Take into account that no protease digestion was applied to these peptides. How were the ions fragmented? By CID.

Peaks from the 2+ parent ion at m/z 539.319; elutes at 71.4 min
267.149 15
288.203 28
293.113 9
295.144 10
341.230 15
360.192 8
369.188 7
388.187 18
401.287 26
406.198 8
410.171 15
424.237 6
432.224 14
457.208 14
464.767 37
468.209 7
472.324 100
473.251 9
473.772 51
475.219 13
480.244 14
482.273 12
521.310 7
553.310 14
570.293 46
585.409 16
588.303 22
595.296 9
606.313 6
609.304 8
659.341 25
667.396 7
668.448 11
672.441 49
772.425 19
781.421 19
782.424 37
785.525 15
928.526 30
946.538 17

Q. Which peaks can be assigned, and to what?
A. 288.203 is y2; 401.287 is y3; 472.324 is y4; 585.409 is y5; 672.441 is y6; 785.525 is y7; 293.113 is b2; 406.198 is b3; 606.313 is b5; 946.538 is b8; 473.772 is b8^2; 388.187 is b3-18; 475.219 is b4-18; 588.303 is b5-18; 659.341 is b6-18; 772.425 is b7-18; 928.526 is b8-18; 464.767 is b8-18^2; 341.230 is int ALR

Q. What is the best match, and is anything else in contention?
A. EYISIALRI (0.99)
Probable co-eluting peptide: FFDLALNHV, 2+, precursor 538.28. Ions: 295.144 is b2; 369.188 is y3; 410.171 is b3; 482.273 is y4; 553.310 is y5; 781.421 is y7